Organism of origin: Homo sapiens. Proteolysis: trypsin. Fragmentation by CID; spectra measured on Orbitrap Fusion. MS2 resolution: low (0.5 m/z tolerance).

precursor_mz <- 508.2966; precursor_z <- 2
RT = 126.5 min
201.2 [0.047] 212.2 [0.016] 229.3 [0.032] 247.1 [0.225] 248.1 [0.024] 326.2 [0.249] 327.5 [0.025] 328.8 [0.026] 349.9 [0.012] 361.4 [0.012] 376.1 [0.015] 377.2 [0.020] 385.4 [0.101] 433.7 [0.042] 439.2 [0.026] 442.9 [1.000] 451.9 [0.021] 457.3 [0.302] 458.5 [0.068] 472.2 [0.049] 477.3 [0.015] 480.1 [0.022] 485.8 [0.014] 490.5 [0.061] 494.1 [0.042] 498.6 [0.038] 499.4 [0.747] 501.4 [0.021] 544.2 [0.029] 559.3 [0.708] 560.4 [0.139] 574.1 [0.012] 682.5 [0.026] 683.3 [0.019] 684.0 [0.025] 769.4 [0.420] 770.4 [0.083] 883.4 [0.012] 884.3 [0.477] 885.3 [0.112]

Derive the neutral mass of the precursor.
Neutral mass: 1014.579 Da; formula: (m/z − 1.00728) × 2.

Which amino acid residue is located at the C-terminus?
Leucine or isoleucine [L/I].

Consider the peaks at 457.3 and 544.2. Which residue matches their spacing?
Delta = 86.9; match: serine (S) (residue mass 87.0).

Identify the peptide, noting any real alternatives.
{"(+229.16)-ELSPLDL": "95%"}

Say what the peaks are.
499.4 -> prec-H2O²⁺; 559.3 -> b3; 884.3 -> b6; 769.4 -> b5; 457.3 -> y4; 247.1 -> y2; 560.4 -> b3 13C; 885.3 -> b6 13C; 770.4 -> b5 13C; 472.2 -> b2; 544.2 -> y5; 439.2 -> y4-H2O

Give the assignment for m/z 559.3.
The peak at m/z 559.3 is assigned to b3, which represents the first 3 residues (ELS), charge 1+.

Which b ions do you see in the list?
b2, b3, b5 and b6.